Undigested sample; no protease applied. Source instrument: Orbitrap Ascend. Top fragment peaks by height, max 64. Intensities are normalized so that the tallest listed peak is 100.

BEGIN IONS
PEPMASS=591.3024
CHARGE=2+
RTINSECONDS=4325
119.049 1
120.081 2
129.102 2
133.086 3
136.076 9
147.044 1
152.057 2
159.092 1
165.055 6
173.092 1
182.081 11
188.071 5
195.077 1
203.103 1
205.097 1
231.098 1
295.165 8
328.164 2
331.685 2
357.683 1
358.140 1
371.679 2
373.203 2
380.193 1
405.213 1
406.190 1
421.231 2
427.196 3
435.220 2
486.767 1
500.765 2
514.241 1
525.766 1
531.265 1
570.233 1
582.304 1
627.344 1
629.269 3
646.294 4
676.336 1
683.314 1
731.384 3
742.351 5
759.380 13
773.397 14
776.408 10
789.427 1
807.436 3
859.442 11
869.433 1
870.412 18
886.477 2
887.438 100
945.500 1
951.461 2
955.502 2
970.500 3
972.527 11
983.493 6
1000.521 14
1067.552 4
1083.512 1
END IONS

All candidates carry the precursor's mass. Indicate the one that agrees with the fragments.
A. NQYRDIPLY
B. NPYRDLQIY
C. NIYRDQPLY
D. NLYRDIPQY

B: NPYRDLQIY. b and y ions matched: 6 for A, 12 for B, 6 for C and 4 for D.

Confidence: very high
Matched peaks: 136.076 [Y immonium]; 182.081 [y1]; 195.077 [b2-NH3]; 295.165 [y2]; 358.140 [b3-NH3]; 371.679 [b6-NH3²⁺]; 380.193 [b6²⁺]; 405.213 [y3-H2O]; 435.220 [b7-H2O²⁺]; 500.765 [b8²⁺]; 514.241 [b4-NH3]; 525.766 [y8-NH3²⁺]; 531.265 [b4]; 629.269 [b5-NH3]; 646.294 [b5]; 731.384 [a6]; 742.351 [b6-NH3]; 759.380 [b6]; 773.397 [int PYRDLQ]; 789.427 [y6-H2O]; 807.436 [y6]; 859.442 [a7]; 869.433 [b7-H2O]; 870.412 [b7-NH3]; 887.438 [b7]; 970.500 [y7]; 972.527 [a8]; 983.493 [b8-NH3]; 1000.521 [b8]; 1067.552 [y8]